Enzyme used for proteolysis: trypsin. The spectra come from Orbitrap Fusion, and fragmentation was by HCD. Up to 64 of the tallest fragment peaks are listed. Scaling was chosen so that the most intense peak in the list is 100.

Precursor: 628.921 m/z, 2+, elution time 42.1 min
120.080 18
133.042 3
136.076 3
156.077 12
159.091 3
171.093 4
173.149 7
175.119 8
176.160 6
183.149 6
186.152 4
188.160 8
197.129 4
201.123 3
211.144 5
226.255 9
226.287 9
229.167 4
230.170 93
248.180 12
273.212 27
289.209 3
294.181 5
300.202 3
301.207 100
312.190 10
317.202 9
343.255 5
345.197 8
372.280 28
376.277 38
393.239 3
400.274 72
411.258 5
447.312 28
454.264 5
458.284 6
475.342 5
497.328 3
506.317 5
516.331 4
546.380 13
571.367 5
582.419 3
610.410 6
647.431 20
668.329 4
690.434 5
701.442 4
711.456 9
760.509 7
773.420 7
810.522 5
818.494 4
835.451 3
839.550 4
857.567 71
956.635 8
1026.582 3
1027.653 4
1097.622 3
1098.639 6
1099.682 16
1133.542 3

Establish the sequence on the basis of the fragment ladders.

For precursor m/z 628.921 and charge 2+: neutral mass 1255.827 Da.

We read the y series from the C-terminus, starting from water plus a proton (19.018):
y1 376.277: +357.259 = K(+229.16)
y2 447.312: +71.035 = A
y3 546.380: +99.068 = V
y4 647.431: +101.051 = T
y5 760.509: +113.078 = L/I
y6 857.567: +97.058 = P
y7 956.635: +99.068 = V
What remains between the final y ion and the whole peptide (MH+)? 300.20 = A with the terminal +229.16

Beginning at a proton (1.007), read the b ions from the N-terminus:
b1 301.207: +300.200 = A with the terminal +229.16
b2 400.274: +99.067 = V
b3 497.328: +97.054 = P
b4 610.410: +113.082 = L/I
b5 711.456: +101.046 = T
b6 810.522: +99.066 = V
MH+ - H2O - last b ion: 428.30 = a gap that fits A + K(+229.16) (order open)

Assigned peptide (+229.16)-AVPLTVAK(+229.16), theoretical mass 1255.827 Da. The masses do not tell L from I, so that choice is not read from the ladders.

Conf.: very high, 99%
Ion assignments: 183.149 is int(PL-28) | 197.129 is int(VP) | 201.123 is int(TV) | 211.144 is int(PL) | 230.170 is whole tag | 273.212 is a1 | 294.181 is int(PLT-18) | 301.207 is b1 | 312.190 is int(PLT) | 372.280 is a2 | 376.277 is y1 | 400.274 is b2 | 411.258 is int(VPLT) | 447.312 is y2 | 497.328 is b3 | 546.380 is y3 | 582.419 is a4 | 610.410 is b4 | 647.431 is y4 | 711.456 is b5 | 760.509 is y5 | 810.522 is b6 | 839.550 is y6-18 | 857.567 is y6 | 956.635 is y7